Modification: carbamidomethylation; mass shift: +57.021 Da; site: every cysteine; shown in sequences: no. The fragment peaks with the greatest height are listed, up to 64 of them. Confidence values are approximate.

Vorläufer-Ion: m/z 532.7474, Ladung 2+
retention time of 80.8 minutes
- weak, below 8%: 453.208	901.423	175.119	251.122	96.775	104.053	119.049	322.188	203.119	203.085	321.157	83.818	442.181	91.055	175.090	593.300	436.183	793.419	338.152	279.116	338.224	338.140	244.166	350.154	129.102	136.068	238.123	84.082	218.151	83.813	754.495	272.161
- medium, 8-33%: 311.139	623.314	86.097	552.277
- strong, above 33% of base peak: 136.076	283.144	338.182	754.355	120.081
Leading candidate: YFMAVDYR 99%
Mass error: +0.5 ppm; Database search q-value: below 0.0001; Protein match: Colicin I receptor (cirA, P17315); Residues: 655-662; Organism: Escherichia coli; Observed mass: 1063.480 Da
Ion assignments:
* 175.119 = y(1)
* 338.182 = y(2)
* 453.208 = y(3)
* 552.277 = y(4)
* 623.314 = y(5)
* 754.355 = y(6)
* 901.423 = y(7)
* 311.139 = b(2)
* 442.181 = b(3)
* 321.157 = y(2)-NH3
* 436.183 = y(3)-NH3
* 283.144 = a(2)
* 175.090 = int. MA-CO
* 203.085 = int. MA
* 251.122 = int. FM-CO
* 279.116 = int. FM
* 350.154 = int. FMA
* 104.053 = imm M
* 120.081 = imm F
* 136.076 = imm Y

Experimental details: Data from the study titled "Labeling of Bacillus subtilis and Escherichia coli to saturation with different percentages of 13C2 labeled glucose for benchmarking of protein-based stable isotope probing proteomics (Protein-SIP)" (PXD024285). Species in the dataset: Escherichia coli and Bacillus subtilis subsp. subtilis 6051-HGW. Benchmark for protein-based stable isotope probing: Escherichia coli and Bacillus subtilis pure cultures were grown to saturation labeling with glucose in which 0 to 10% was replaced by single-carbon labeled 13C2 glucose (eight levels, triplicate cultures). Proteomes were measured to test algorithms estimating 13C content of peptides. Cell pellets lysed in SDS/DTT buffer at 95 °C, FASP tryptic digestion; 400-800 ng peptides on C18 precolumn and 50 cm PepMap C18 column, 140 min gradient, Q Exactive Plus, MS1 resolution 70,000, data-dependent MS/MS. Experimental condition: strain: K12; material: cells; medium: M9 minimal medium with glucose; treatment: glucose-2-13C labeling; dose: 0% 13C2 glucose (natural abundance). Digest: trypsin. Instrument and fragmentation method: Q Exactive Plus, HCD.